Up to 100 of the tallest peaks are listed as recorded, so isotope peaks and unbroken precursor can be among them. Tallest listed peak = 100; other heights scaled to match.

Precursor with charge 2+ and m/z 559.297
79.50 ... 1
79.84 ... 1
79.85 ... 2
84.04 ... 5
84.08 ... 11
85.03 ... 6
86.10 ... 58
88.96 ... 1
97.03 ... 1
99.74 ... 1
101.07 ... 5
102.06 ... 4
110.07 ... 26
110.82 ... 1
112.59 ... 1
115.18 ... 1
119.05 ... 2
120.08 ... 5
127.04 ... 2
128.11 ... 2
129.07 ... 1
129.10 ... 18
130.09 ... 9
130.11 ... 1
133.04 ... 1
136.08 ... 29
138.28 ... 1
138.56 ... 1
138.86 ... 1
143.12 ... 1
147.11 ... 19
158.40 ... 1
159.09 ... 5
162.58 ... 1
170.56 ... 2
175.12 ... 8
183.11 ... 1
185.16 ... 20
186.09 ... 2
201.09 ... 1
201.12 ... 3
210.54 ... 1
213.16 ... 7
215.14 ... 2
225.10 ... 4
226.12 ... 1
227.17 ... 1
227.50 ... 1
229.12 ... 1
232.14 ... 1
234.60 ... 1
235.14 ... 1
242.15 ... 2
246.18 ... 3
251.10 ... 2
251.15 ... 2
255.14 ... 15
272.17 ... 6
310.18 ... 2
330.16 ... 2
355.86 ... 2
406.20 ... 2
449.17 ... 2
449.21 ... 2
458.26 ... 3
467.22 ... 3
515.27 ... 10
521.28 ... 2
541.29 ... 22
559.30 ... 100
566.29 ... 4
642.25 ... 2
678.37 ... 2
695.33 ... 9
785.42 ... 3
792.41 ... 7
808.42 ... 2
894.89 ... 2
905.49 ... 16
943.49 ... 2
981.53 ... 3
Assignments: {"559.30": "prec++", "86.10": "Imm-L/I", "136.08": "Imm-Y", "110.07": "Imm-H", "147.11": "y1", "129.10": "y1-H2O", "84.08": "Imm-K-NH3", "130.09": "y1-NH3", "695.33": "b6", "84.04": "Imm-E-H2O", "566.29": "b5", "225.10": "b2", "102.06": "Imm-E", "467.22": "b4", "808.42": "b7", "310.18": "y2", "330.16": "internal SEL", "449.21": "b4-H2O", "130.11": "y1-H2O isotope"}
Proposed peptides:
1) HSELVELYK, near certain
Calculated monoisotopic mass: 1116.5815 Da | Share of listed intensity explained: 59% | Cleavages seen: 6 of 8 | Protein: Protein FMC1 homolog (G4VFF6) | Protein's organism: Schistosoma mansoni | Observed mass: 1116.579 Da

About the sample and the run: Sample origin: Schistosoma mansoni. Sample conditions: material: esophageal fragment of adult worm; time: adult, 45 days after mouse infection. Enzyme used for proteolysis: trypsin. The spectra were recorded on Q Exactive HF.